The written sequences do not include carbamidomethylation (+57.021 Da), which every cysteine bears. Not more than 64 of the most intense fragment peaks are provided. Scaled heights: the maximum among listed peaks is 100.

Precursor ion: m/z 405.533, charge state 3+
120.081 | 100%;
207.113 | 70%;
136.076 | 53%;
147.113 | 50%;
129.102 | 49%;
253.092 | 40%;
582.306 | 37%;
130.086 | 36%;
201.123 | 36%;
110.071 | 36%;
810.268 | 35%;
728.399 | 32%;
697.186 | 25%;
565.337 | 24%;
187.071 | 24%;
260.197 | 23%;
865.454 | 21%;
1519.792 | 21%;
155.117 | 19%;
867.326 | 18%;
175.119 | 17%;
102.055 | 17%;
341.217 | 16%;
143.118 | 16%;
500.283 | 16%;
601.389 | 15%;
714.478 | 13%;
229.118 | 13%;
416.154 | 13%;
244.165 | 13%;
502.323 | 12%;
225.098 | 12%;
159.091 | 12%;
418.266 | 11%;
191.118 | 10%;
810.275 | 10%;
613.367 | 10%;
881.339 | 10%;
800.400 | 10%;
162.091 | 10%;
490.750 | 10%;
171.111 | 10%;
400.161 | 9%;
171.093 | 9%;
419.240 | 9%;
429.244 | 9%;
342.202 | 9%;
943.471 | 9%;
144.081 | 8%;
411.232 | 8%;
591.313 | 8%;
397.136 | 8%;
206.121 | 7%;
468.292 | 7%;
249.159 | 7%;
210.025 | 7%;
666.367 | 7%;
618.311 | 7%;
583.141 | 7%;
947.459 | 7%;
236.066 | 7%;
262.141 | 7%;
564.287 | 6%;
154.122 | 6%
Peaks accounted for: 110.071 = immonium H; 120.081 = immonium F; 129.102 = y1-H2O; 130.086 = y1-NH3; 136.076 = immonium Y; 147.113 = y1; 201.123 = y4-NH3++; 207.113 = a2; 225.098 = internal-DH-CO; 253.092 = internal-DH; 260.197 = y2; 400.161 = internal-FDH; 416.154 = internal-DHY; 418.266 = y4; 490.750 = y8++; 564.287 = y9++; 565.337 = y5; 728.399 = y6; 865.454 = y7
Hits:
1. SFDHYFGTLK [high]
Modifications: none
Theoretical neutral mass: 1213.5768 Da
Cleavages seen: 8 of 9
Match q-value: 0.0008
Residues whose order the peaks leave open: G7-T8

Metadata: The digestion used trypsin. Multiply charged fragments may be listed at their singly charged m/z, since the data were charge-deconvoluted.